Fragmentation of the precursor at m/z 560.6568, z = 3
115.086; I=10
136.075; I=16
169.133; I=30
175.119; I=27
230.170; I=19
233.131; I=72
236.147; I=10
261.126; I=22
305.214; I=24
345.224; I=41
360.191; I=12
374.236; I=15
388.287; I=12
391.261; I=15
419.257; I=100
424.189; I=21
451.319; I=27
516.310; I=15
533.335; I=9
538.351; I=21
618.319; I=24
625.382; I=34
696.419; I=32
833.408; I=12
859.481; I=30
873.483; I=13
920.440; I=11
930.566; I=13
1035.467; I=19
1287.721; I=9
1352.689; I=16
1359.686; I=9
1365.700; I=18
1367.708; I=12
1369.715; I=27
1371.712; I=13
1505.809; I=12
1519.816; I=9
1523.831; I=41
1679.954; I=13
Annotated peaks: 175.119: y1, 305.214: intact tag, 516.310: y6++, 930.566: y5, 1679.954: precursor
Interpretation: [TMTpro]-SQETPEK[TMTpro]PR
Conf.: 0.90
Modifications: a TMTpro tag on the N-terminus and a TMTpro tag on K7; Monoisotopic mass: 1678.9499 Da; Intensity explained: 10%; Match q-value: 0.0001; Precursor neutral mass: 1678.949 Da

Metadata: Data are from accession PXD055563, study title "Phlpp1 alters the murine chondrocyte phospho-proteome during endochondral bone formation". Sample from Mus musculus. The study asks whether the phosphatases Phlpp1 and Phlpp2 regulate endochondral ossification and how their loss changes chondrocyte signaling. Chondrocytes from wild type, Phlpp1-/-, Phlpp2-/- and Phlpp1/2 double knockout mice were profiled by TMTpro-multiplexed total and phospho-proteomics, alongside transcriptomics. The sample: material: chondrocytes; extract: total protein (unenriched); fraction: 11. Enzymatic digestion was performed using trypsin. The measurements were made on Orbitrap Fusion Lumos.